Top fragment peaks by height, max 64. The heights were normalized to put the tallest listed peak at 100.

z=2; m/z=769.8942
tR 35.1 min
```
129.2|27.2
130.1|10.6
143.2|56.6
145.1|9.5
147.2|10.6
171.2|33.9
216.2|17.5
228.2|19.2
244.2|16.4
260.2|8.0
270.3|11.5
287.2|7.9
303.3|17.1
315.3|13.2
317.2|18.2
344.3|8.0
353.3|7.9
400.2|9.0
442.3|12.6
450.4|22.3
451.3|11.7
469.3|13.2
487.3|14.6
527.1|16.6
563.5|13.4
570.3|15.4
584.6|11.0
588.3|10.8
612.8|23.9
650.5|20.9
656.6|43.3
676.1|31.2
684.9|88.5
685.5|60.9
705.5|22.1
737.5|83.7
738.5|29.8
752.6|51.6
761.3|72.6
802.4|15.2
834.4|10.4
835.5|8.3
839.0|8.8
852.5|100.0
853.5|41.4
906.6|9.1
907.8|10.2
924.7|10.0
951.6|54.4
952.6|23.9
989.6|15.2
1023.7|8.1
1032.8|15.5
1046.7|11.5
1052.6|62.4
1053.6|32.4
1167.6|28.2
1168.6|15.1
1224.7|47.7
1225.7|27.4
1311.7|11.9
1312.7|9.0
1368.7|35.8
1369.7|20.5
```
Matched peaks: 147.2 y1 +K, 303.3 y2 +R, 450.4 y3 +F, 563.5 y4 +I, 650.5 y5 +S, 737.5 y6 +S, 852.5 y7 +D, 951.6 y8 +V, 1052.6 y9 +T, 527.1 y9^2, 1167.6 y10 +D, 584.6 y10^2, 1224.7 y11 +G, 1311.7 y12 +S, 656.6 y12^2, 1368.7 y13 +G, 684.9 y13^2, 171.2 b2 +GL, 228.2 b3 +G, 315.3 b4 +S, 487.3 b6 +GD, 588.3 b7 +T, 802.4 b9 +VD, 129.2 y1-H2O, 676.1 y13-H2O^2, 469.3 b6-H2O, 570.3 b7-H2O, 143.2 a2, 287.2 a4, 344.3 a5, 761.3 prec-H2O^2, 738.5 y6+i, 853.5 y7+i, 952.6 y8+i, 1053.6 y9+i, 1168.6 y10+i, 1225.7 y11+i, 1312.7 y12+i, 1369.7 y13+i
Rank 1: GLGSGDTVDSSIFRK [99%]
Mods: none | Precursor mass error: +0.1 ppm | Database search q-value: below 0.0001 | Residues the ladder does not order: G1-L2

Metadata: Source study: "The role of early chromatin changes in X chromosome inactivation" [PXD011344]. The sample comes from Mus musculus. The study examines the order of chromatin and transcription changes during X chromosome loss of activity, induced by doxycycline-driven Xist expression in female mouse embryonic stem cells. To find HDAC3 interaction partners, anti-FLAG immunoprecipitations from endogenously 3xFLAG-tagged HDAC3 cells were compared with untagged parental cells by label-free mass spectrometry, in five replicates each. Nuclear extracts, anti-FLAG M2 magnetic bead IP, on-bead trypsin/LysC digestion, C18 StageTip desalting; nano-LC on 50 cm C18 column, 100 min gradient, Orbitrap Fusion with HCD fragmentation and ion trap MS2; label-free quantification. Experimental condition: strain: TX1072 female embryonic stem cell line or derived clone; material: embryonic stem cell nuclear extract; extract: anti-FLAG immunoprecipitation, on-bead digest. The proteins were cleaved with trypsin. Mass spectrometer: Orbitrap Fusion. Fragmentation method: HCD. The fragment scans are low resolution (about ±0.5 m/z).